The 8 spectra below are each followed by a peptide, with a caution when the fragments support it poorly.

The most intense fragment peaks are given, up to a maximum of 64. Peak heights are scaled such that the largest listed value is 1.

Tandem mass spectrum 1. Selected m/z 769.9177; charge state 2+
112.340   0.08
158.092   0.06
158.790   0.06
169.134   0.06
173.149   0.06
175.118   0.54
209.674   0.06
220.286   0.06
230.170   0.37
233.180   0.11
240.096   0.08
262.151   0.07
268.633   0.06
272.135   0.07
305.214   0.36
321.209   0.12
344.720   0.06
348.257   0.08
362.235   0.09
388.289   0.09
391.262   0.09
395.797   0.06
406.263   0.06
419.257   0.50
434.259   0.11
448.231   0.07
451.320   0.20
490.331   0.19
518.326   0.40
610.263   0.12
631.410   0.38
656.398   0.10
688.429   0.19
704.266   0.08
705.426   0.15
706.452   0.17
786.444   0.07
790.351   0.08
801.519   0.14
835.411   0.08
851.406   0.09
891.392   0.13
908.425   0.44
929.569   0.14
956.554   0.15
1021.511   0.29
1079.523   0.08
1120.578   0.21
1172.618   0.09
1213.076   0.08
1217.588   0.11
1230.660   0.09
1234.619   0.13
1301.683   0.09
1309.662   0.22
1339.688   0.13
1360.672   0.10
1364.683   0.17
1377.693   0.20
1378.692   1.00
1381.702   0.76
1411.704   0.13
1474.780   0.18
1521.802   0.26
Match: [TMTpro]-NVIGLQM[Dioxidation]GTNR
Confidence in the match: 0.85
Chemical formula: C57[13C]7H112N18[15N]2O21S
Bonds covered: 7 of 10
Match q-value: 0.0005
Protein: Transgelin-2 (Tagln2, Q9WVA4)
Position in protein: 172-182
Species: Mus musculus
Neutral mass: 1537.821 Da
Matched peaks:
112.340   0.08 <?>
158.092   0.06 <y1-NH3>
158.790   0.06 <?>
169.134   0.06 <?>
173.149   0.06 <?>
175.118   0.54 <y1>
209.674   0.06 <?>
220.286   0.06 <?>
230.170   0.37 <?>
233.180   0.11 <?>
240.096   0.08 <?>
262.151   0.07 <?>
268.633   0.06 <?>
272.135   0.07 <y2-NH3>
305.214   0.36 <whole tag>
321.209   0.12 <?>
344.720   0.06 <?>
348.257   0.08 <?>
362.235   0.09 <?>
388.289   0.09 <?>
391.262   0.09 <a1>
395.797   0.06 <?>
406.263   0.06 <?>
419.257   0.50 <b1>
434.259   0.11 <?>
448.231   0.07 <?>
451.320   0.20 <?>
490.331   0.19 <a2>
518.326   0.40 <b2>
610.263   0.12 <y5>
631.410   0.38 <b3>
656.398   0.10 <?>
688.429   0.19 <b4>
704.266   0.08 <?>
705.426   0.15 <?>
706.452   0.17 <?>
786.444   0.07 <?>
790.351   0.08 <?>
801.519   0.14 <b5>
835.411   0.08 <?>
851.406   0.09 <y7>
891.392   0.13 <y8-NH3>
908.425   0.44 <y8>
929.569   0.14 <b6>
956.554   0.15 <?>
1021.511   0.29 <y9>
1079.523   0.08 <?>
1120.578   0.21 <y10>
1172.618   0.09 <?>
1213.076   0.08 <?>
1217.588   0.11 <?>
1230.660   0.09 <?>
1234.619   0.13 <?>
1301.683   0.09 <?>
1309.662   0.22 <?>
1339.688   0.13 <?>
1360.672   0.10 <?>
1364.683   0.17 <?>
1377.693   0.20 <?>
1378.692   1.00 <?>
1381.702   0.76 <?>
1411.704   0.13 <?>
1474.780   0.18 <?>
1521.802   0.26 <?>

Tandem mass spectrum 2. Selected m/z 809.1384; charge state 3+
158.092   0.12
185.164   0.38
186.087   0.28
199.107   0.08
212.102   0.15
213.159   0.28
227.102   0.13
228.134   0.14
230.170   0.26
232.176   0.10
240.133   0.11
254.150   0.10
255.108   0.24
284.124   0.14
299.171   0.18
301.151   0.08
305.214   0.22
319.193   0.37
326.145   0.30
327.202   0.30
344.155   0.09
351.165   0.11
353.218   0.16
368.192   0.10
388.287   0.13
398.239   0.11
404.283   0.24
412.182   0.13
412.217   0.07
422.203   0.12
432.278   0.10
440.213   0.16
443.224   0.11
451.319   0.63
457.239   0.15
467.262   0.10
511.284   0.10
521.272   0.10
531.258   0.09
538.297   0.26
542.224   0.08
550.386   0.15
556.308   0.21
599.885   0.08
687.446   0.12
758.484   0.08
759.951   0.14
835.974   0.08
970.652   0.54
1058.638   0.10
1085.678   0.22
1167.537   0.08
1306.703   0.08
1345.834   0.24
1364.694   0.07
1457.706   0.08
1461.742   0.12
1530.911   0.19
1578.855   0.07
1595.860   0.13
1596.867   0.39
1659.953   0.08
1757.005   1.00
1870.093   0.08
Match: VLNASAIPEGQFIDSK[TMTpro]K[TMTpro]
Confidence in the match: 0.99
Chemical formula: C97[13C]14H183N23[15N]4O32
Bonds covered: 12 of 16
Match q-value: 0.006
Neutral mass: 2424.393 Da
Matched peaks:
158.092   0.12 <int NA-CO>
185.164   0.38 <a2>
186.087   0.28 <int NA>
199.107   0.08 <int PE-CO>
212.102   0.15 <?>
213.159   0.28 <b2>
227.102   0.13 <int PE>
228.134   0.14 <int LN>
230.170   0.26 <?>
232.176   0.10 <?>
240.133   0.11 <?>
254.150   0.10 <?>
255.108   0.24 <?>
284.124   0.14 <int PEG>
299.171   0.18 <int LNA>
301.151   0.08 <?>
305.214   0.22 <whole tag>
319.193   0.37 <?>
326.145   0.30 <?>
327.202   0.30 <b3>
344.155   0.09 <int NASA>
351.165   0.11 <?>
353.218   0.16 <?>
368.192   0.10 <?>
388.287   0.13 <?>
398.239   0.11 <b4>
404.283   0.24 <?>
412.182   0.13 <int PEGQ>
412.217   0.07 <?>
422.203   0.12 <?>
432.278   0.10 <?>
440.213   0.16 <?>
443.224   0.11 <?>
451.319   0.63 <y1>
457.239   0.15 <?>
467.262   0.10 <b5-H2O>
511.284   0.10 <?>
521.272   0.10 <?>
531.258   0.09 <?>
538.297   0.26 <b6-H2O>
542.224   0.08 <?>
550.386   0.15 <?>
556.308   0.21 <b6>
599.885   0.08 <y5 2+>
687.446   0.12 <?>
758.484   0.08 <?>
759.951   0.14 <?>
835.974   0.08 <?>
970.652   0.54 <y3>
1058.638   0.10 <?>
1085.678   0.22 <y4>
1167.537   0.08 <?>
1306.703   0.08 <?>
1345.834   0.24 <y6>
1364.694   0.07 <?>
1457.706   0.08 <?>
1461.742   0.12 <?>
1530.911   0.19 <y8>
1578.855   0.07 <?>
1595.860   0.13 <?>
1596.867   0.39 <?>
1659.953   0.08 <y9>
1757.005   1.00 <y10>
1870.093   0.08 <y11>

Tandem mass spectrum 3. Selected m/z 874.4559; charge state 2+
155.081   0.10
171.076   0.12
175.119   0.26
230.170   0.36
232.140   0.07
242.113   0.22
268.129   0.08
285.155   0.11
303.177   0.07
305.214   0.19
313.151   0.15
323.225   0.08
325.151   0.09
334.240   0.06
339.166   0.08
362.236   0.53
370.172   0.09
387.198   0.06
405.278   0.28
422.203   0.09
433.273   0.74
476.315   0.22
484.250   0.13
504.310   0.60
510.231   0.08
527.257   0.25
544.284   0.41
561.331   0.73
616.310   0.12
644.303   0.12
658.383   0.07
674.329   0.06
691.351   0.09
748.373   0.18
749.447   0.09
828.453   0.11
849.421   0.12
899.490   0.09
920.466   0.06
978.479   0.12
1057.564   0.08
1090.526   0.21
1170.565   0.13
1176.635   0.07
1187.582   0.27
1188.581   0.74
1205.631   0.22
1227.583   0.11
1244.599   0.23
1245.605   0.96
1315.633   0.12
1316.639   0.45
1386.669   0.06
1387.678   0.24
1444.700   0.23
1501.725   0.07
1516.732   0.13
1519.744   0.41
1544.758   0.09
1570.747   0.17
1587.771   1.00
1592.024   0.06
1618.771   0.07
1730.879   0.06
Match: [TMTpro]-GAAGPP[Oxidation]GATGFP[Oxidation]GAAGR
Confidence in the match: 0.75
Neutral mass: 1746.897 Da
Matched peaks:
155.081   0.10 <int GP>
171.076   0.12 <int P[Oxidation]G>
175.119   0.26 <y1>
230.170   0.36 <?>
232.140   0.07 <y2>
242.113   0.22 <int P[Oxidation]GA>
268.129   0.08 <int GPP[Oxidation]>
285.155   0.11 <?>
303.177   0.07 <y3>
305.214   0.19 <whole tag>
313.151   0.15 <int P[Oxidation]GAA>
323.225   0.08 <?>
325.151   0.09 <int GPP[Oxidation]G>
334.240   0.06 <a1>
339.166   0.08 <int AGPP[Oxidation]>
362.236   0.53 <b1>
370.172   0.09 <int P[Oxidation]GAAG>
387.198   0.06 <?>
405.278   0.28 <a2>
422.203   0.09 <?>
433.273   0.74 <b2>
476.315   0.22 <a3>
484.250   0.13 <?>
504.310   0.60 <b3>
510.231   0.08 <?>
527.257   0.25 <y6-NH3>
544.284   0.41 <y6>
561.331   0.73 <b4>
616.310   0.12 <?>
644.303   0.12 <?>
658.383   0.07 <b5>
674.329   0.06 <y7-NH3>
691.351   0.09 <y7>
748.373   0.18 <y8>
749.447   0.09 <?>
828.453   0.11 <b7>
849.421   0.12 <y9>
899.490   0.09 <b8>
920.466   0.06 <y10>
978.479   0.12 <?>
1057.564   0.08 <b10>
1090.526   0.21 <y12>
1170.565   0.13 <?>
1176.635   0.07 <?>
1187.582   0.27 <y13>
1188.581   0.74 <?>
1205.631   0.22 <?>
1227.583   0.11 <y14-NH3>
1244.599   0.23 <y14>
1245.605   0.96 <?>
1315.633   0.12 <y15>
1316.639   0.45 <?>
1386.669   0.06 <y16>
1387.678   0.24 <?>
1444.700   0.23 <?>
1501.725   0.07 <?>
1516.732   0.13 <?>
1519.744   0.41 <?>
1544.758   0.09 <?>
1570.747   0.17 <?>
1587.771   1.00 <?>
1592.024   0.06 <?>
1618.771   0.07 <?>
1730.879   0.06 <?>

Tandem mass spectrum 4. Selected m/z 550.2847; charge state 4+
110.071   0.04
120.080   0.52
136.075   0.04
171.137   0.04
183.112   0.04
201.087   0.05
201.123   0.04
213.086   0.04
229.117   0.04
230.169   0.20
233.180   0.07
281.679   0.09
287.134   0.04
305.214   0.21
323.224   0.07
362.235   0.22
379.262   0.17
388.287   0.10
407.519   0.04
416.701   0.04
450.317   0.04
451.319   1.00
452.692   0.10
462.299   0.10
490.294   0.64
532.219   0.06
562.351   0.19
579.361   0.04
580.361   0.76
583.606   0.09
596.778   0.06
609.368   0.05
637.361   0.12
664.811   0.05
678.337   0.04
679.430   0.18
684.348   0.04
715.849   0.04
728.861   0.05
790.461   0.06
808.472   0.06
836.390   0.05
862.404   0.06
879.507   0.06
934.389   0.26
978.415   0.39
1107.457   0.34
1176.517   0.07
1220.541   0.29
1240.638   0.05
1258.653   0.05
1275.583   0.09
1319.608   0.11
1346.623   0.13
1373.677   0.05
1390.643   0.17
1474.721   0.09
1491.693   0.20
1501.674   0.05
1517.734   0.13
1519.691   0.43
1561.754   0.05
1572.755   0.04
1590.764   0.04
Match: [TMTpro]-GQFSTDELVAEVEK[TMTpro] and a calcium ion in place of two protons (+37.947 Da), position not fixed by the fragments
Confidence in the match: 0.90
Neutral mass: 2197.110 Da
Matched peaks:
110.071   0.04 <?>
120.080   0.52 <imm. F>
136.075   0.04 <?>
171.137   0.04 <?>
183.112   0.04 <?>
201.087   0.05 <int AE>
201.123   0.04 <int EV-CO>
213.086   0.04 <?>
229.117   0.04 <int EV>
230.169   0.20 <?>
233.180   0.07 <?>
281.679   0.09 <y2-H2O 2+>
287.134   0.04 <?>
305.214   0.21 <whole tag>
323.224   0.07 <?>
362.235   0.22 <b1>
379.262   0.17 <?>
388.287   0.10 <?>
407.519   0.04 <?>
416.701   0.04 <?>
450.317   0.04 <?>
451.319   1.00 <y1>
452.692   0.10 <?>
462.299   0.10 <a2>
490.294   0.64 <b2>
532.219   0.06 <?>
562.351   0.19 <y2-H2O>
579.361   0.04 <?>
580.361   0.76 <y2>
583.606   0.09 <?>
596.778   0.06 <?>
609.368   0.05 <a3>
637.361   0.12 <b3>
664.811   0.05 <?>
678.337   0.04 <y9-H2O 2+>
679.430   0.18 <y3>
684.348   0.04 <?>
715.849   0.04 <?>
728.861   0.05 <y10-H2O 2+>
790.461   0.06 <y4-H2O>
808.472   0.06 <y4>
836.390   0.05 <?>
862.404   0.06 <?>
879.507   0.06 <y5>
934.389   0.26 <?>
978.415   0.39 <?>
1107.457   0.34 <b7>
1176.517   0.07 <?>
1220.541   0.29 <b8>
1240.638   0.05 <y8-H2O>
1258.653   0.05 <y8>
1275.583   0.09 <?>
1319.608   0.11 <b9>
1346.623   0.13 <?>
1373.677   0.05 <y9>
1390.643   0.17 <b10>
1474.721   0.09 <y10>
1491.693   0.20 <a11>
1501.674   0.05 <b11-H2O>
1517.734   0.13 <?>
1519.691   0.43 <b11>
1561.754   0.05 <y11>
1572.755   0.04 <?>
1590.764   0.04 <?>

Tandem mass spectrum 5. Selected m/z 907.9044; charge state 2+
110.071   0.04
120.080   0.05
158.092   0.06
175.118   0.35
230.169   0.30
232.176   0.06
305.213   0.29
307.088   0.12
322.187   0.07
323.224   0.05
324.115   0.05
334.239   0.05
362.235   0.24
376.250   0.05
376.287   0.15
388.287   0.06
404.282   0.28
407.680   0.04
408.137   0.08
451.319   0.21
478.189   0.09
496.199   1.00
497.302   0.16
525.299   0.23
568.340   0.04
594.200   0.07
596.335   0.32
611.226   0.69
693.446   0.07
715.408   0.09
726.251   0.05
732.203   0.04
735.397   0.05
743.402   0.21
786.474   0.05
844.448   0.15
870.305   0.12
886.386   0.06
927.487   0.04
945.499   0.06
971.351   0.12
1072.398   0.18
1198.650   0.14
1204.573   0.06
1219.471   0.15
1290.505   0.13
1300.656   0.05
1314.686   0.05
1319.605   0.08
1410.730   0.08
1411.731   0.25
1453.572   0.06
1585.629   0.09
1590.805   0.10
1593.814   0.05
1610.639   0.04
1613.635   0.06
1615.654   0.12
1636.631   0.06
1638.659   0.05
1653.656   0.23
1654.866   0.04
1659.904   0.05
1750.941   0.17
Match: [+304.2071]-GYAFTTGSDDATC[+45.9877]R
Confidence in the match: 0.90
Protein: Guanine nucleotide-binding protein G(I)/G(S)/G(T) subunit beta-2 (Gnb2, P62880)
Position in protein: 238-251
Species: Mus musculus
Neutral mass: 1813.794 Da
Matched peaks:
110.071   0.04 <?>
120.080   0.05 <imm. F>
158.092   0.06 <y1-NH3>
175.118   0.35 <y1>
230.169   0.30 <?>
232.176   0.06 <?>
305.213   0.29 <whole tag>
307.088   0.12 <y2-NH3>
322.187   0.07 <?>
323.224   0.05 <?>
324.115   0.05 <y2>
334.239   0.05 <a1>
362.235   0.24 <b1>
376.250   0.05 <?>
376.287   0.15 <?>
388.287   0.06 <?>
404.282   0.28 <?>
407.680   0.04 <?>
408.137   0.08 <y3-NH3>
451.319   0.21 <?>
478.189   0.09 <y4-H2O>
496.199   1.00 <y4>
497.302   0.16 <a2>
525.299   0.23 <b2>
568.340   0.04 <a3>
594.200   0.07 <y5-NH3>
596.335   0.32 <b3>
611.226   0.69 <y5>
693.446   0.07 <?>
715.408   0.09 <a4>
726.251   0.05 <y6>
732.203   0.04 <?>
735.397   0.05 <?>
743.402   0.21 <b4>
786.474   0.05 <?>
844.448   0.15 <b5>
870.305   0.12 <y8>
886.386   0.06 <?>
927.487   0.04 <b6-H2O>
945.499   0.06 <b6>
971.351   0.12 <y9>
1072.398   0.18 <y10>
1198.650   0.14 <?>
1204.573   0.06 <b9>
1219.471   0.15 <y11>
1290.505   0.13 <y12>
1300.656   0.05 <?>
1314.686   0.05 <?>
1319.605   0.08 <b10>
1410.730   0.08 <?>
1411.731   0.25 <?>
1453.572   0.06 <y13>
1585.629   0.09 <?>
1590.805   0.10 <?>
1593.814   0.05 <?>
1610.639   0.04 <?>
1613.635   0.06 <?>
1615.654   0.12 <?>
1636.631   0.06 <?>
1638.659   0.05 <?>
1653.656   0.23 <?>
1654.866   0.04 <?>
1659.904   0.05 <?>
1750.941   0.17 <?>

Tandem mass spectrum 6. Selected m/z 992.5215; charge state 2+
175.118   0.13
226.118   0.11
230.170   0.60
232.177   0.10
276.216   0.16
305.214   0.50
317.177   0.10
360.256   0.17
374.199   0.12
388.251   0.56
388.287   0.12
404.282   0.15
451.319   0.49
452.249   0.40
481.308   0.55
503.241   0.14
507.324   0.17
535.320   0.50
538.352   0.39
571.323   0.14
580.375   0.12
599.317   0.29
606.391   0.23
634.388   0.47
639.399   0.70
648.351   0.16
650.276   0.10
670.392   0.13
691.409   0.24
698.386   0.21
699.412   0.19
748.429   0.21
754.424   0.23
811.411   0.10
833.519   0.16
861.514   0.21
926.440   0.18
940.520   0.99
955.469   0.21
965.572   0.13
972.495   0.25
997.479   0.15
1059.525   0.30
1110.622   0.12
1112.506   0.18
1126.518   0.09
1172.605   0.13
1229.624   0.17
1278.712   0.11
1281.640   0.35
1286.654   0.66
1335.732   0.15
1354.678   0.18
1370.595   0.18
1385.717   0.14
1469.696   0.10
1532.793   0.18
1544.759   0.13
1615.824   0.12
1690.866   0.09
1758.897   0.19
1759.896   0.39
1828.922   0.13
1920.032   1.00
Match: [TMTpro]-M[Oxidation]FVGGLSW[Dioxidation]DTSK[TMTpro]
Confidence in the match: 0.90
Chemical formula: C76[13C]14H140N16[15N]4O27S
Bonds covered: 11 of 11
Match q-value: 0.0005
Protein: Heterogeneous nuclear ribonucleoprotein A/B (Hnrnpab, Q99020)
Position in protein: 77-88
Species: Mus musculus
Neutral mass: 1983.028 Da
Matched peaks:
175.118   0.13 <?>
226.118   0.11 <?>
230.170   0.60 <?>
232.177   0.10 <?>
276.216   0.16 <?>
305.214   0.50 <whole tag>
317.177   0.10 <?>
360.256   0.17 <?>
374.199   0.12 <?>
388.251   0.56 <?>
388.287   0.12 <?>
404.282   0.15 <?>
451.319   0.49 <y1>
452.249   0.40 <b1>
481.308   0.55 <?>
503.241   0.14 <?>
507.324   0.17 <?>
535.320   0.50 <b2-CH4SO>
538.352   0.39 <y2>
571.323   0.14 <a2>
580.375   0.12 <?>
599.317   0.29 <b2>
606.391   0.23 <?>
634.388   0.47 <b3-CH4SO>
639.399   0.70 <y3>
648.351   0.16 <?>
650.276   0.10 <?>
670.392   0.13 <a3>
691.409   0.24 <b4-CH4SO>
698.386   0.21 <b3>
699.412   0.19 <?>
748.429   0.21 <b5-CH4SO>
754.424   0.23 <y4>
811.411   0.10 <?>
833.519   0.16 <?>
861.514   0.21 <b6-CH4SO>
926.440   0.18 <?>
940.520   0.99 <?>
955.469   0.21 <y5-NH3>
965.572   0.13 <?>
972.495   0.25 <y5>
997.479   0.15 <?>
1059.525   0.30 <y6>
1110.622   0.12 <?>
1112.506   0.18 <?>
1126.518   0.09 <?>
1172.605   0.13 <y7>
1229.624   0.17 <y8>
1278.712   0.11 <?>
1281.640   0.35 <b9-CH4SO>
1286.654   0.66 <y9>
1335.732   0.15 <?>
1354.678   0.18 <?>
1370.595   0.18 <?>
1385.717   0.14 <y10>
1469.696   0.10 <?>
1532.793   0.18 <y11>
1544.759   0.13 <?>
1615.824   0.12 <?>
1690.866   0.09 <?>
1758.897   0.19 <?>
1759.896   0.39 <?>
1828.922   0.13 <?>
1920.032   1.00 <?>

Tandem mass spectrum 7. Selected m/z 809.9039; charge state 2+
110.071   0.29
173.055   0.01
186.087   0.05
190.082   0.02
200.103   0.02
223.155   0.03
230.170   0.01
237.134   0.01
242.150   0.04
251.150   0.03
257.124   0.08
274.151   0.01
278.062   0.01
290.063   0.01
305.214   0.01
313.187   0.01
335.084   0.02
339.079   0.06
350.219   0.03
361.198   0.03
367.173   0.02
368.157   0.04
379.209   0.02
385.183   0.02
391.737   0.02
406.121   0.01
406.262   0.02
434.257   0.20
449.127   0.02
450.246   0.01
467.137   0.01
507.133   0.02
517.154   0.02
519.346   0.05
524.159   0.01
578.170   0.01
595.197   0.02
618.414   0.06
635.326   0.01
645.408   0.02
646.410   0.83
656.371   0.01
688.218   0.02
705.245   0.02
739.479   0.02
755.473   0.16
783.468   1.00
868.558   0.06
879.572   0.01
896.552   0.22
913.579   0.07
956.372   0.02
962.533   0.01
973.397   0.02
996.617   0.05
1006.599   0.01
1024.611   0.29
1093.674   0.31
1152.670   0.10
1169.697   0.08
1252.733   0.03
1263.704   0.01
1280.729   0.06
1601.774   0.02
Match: [+304.2071]-EIVHIQAGQC[+45.9877]GN
Confidence in the match: 0.45
Could also be: [+304.2071]-EIVHLQAGQC[+45.9877]GN (0.45)
Neutral mass: 1617.793 Da
Matched peaks, taking the likeliest candidate:
110.071   0.29 <imm. H>
173.055   0.01 <y2-NH3>
186.087   0.05 <int GQ>
190.082   0.02 <y2>
200.103   0.02 <int QA>
223.155   0.03 <int HI-CO>
230.170   0.01 <?>
237.134   0.01 <int VH>
242.150   0.04 <int IQ>
251.150   0.03 <int HI>
257.124   0.08 <int QAG>
274.151   0.01 <?>
278.062   0.01 <int QC[+45.9877]>
290.063   0.01 <?>
305.214   0.01 <whole tag>
313.187   0.01 <int IQA>
335.084   0.02 <int GQC[+45.9877]>
339.079   0.06 <y3>
350.219   0.03 <int IVH>
361.198   0.03 <?>
367.173   0.02 <?>
368.157   0.04 <?>
379.209   0.02 <int HIQ>
385.183   0.02 <int QAGQ>
391.737   0.02 <?>
406.121   0.01 <int AGQC[+45.9877]>
406.262   0.02 <a1>
434.257   0.20 <b1>
449.127   0.02 <y4-H2O>
450.246   0.01 <int HIQA>
467.137   0.01 <y4>
507.133   0.02 <y5-NH3>
517.154   0.02 <?>
519.346   0.05 <a2>
524.159   0.01 <y5>
578.170   0.01 <y6-NH3>
595.197   0.02 <y6>
618.414   0.06 <a3>
635.326   0.01 <?>
645.408   0.02 <?>
646.410   0.83 <b3>
656.371   0.01 <?>
688.218   0.02 <?>
705.245   0.02 <?>
739.479   0.02 <?>
755.473   0.16 <a4>
783.468   1.00 <b4>
868.558   0.06 <a5>
879.572   0.01 <?>
896.552   0.22 <b5>
913.579   0.07 <?>
956.372   0.02 <y9-NH3>
962.533   0.01 <?>
973.397   0.02 <y9>
996.617   0.05 <a6>
1006.599   0.01 <b6-H2O>
1024.611   0.29 <b6>
1093.674   0.31 <?>
1152.670   0.10 <b8>
1169.697   0.08 <?>
1252.733   0.03 <a9>
1263.704   0.01 <b9-NH3>
1280.729   0.06 <b9>
1601.774   0.02 <?>

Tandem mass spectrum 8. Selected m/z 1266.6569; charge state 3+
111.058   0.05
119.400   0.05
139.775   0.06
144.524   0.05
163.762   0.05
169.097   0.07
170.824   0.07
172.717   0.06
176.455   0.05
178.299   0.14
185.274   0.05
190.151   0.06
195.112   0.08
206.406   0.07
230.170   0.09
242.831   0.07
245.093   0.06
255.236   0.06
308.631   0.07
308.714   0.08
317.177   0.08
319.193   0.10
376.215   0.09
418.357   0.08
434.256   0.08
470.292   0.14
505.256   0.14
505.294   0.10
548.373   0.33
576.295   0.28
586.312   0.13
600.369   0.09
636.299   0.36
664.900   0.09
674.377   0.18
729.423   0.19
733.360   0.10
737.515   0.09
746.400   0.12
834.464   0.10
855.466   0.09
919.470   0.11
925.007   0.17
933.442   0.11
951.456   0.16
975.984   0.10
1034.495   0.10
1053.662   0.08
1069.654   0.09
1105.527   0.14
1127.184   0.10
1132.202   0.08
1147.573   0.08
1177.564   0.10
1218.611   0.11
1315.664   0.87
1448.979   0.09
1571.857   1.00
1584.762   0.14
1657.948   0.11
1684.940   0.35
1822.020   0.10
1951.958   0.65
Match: [TMTpro]-K[TMTpro]SDLFQEDLYPPTAGPDPALTAEEW[Oxidation]LGGR
Confidence in the match: 0.35
Neutral mass: 3796.949 Da
Matched peaks:
111.058   0.05 <?>
119.400   0.05 <?>
139.775   0.06 <?>
144.524   0.05 <?>
163.762   0.05 <?>
169.097   0.07 <?>
170.824   0.07 <?>
172.717   0.06 <?>
176.455   0.05 <?>
178.299   0.14 <?>
185.274   0.05 <?>
190.151   0.06 <?>
195.112   0.08 <?>
206.406   0.07 <?>
230.170   0.09 <?>
242.831   0.07 <?>
245.093   0.06 <?>
255.236   0.06 <?>
308.631   0.07 <?>
308.714   0.08 <?>
317.177   0.08 <?>
319.193   0.10 <?>
376.215   0.09 <?>
418.357   0.08 <?>
434.256   0.08 <?>
470.292   0.14 <b3 2+>
505.256   0.14 <?>
505.294   0.10 <?>
548.373   0.33 <?>
576.295   0.28 <?>
586.312   0.13 <?>
600.369   0.09 <b5 2+>
636.299   0.36 <?>
664.900   0.09 <?>
674.377   0.18 <?>
729.423   0.19 <?>
733.360   0.10 <y6>
737.515   0.09 <b1>
746.400   0.12 <?>
834.464   0.10 <b9-NH3 2+>
855.466   0.09 <?>
919.470   0.11 <?>
925.007   0.17 <?>
933.442   0.11 <y8>
951.456   0.16 <?>
975.984   0.10 <y19 2+>
1034.495   0.10 <y9>
1053.662   0.08 <?>
1069.654   0.09 <?>
1105.527   0.14 <?>
1127.184   0.10 <?>
1132.202   0.08 <?>
1147.573   0.08 <y10>
1177.564   0.10 <?>
1218.611   0.11 <y11>
1315.664   0.87 <y12>
1448.979   0.09 <?>
1571.857   1.00 <b8>
1584.762   0.14 <y15>
1657.948   0.11 <?>
1684.940   0.35 <b9>
1822.020   0.10 <?>
1951.958   0.65 <?>

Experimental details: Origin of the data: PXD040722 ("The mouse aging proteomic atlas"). Taxon: Mus musculus. Proteins were subjected to digestion with trypsin. Note that the instrument was Orbitrap Fusion Lumos.